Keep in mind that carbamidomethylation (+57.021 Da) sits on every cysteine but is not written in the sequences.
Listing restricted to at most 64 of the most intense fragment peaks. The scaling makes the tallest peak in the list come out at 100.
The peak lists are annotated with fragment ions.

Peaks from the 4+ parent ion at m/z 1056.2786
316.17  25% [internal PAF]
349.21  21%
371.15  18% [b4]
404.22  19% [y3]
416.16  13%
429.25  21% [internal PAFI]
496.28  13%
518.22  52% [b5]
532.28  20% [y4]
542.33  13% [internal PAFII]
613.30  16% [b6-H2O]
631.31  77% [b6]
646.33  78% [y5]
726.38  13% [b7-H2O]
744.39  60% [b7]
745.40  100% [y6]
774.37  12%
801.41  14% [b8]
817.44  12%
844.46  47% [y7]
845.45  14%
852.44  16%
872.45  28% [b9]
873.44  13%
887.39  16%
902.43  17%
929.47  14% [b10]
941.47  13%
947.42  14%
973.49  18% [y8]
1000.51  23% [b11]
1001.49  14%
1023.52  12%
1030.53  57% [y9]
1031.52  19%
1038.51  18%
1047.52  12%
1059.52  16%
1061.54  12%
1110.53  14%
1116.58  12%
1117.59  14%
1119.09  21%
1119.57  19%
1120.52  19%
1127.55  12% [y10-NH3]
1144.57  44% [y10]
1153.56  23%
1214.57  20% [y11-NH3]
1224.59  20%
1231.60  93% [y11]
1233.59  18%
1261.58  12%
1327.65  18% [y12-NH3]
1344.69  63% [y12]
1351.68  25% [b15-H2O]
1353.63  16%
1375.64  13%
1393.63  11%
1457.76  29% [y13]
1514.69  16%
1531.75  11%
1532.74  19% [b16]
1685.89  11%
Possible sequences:
1. SDPAFIIGAGAGPNTYIGVNCEGIYNLLLSNGEVVNQQTR [99%]
Mods: only the fixed ones
Formula: C184H289N51O61S
Precursor mass error: +1.2 ppm
Bond coverage: 20 of 39
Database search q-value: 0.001
Source protein: DUF1907 domain-containing protein (PSYICH_LOCUS12050, A0A9P0D0Y3)
Position in protein: 114-153
Measured neutral mass: 4221.085 Da
Order not fixed by the main ion series: S1-A4, G12-Y16, I17-L27, Q38-R40

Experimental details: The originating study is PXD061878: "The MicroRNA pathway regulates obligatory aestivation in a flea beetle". The biological material was derived from Psylliodes chrysocephalus. Sample details: material: whole body, adult females (pool of 4). The sample was digested using trypsin. Instrument used: Q Exactive. Fragmentation used: HCD.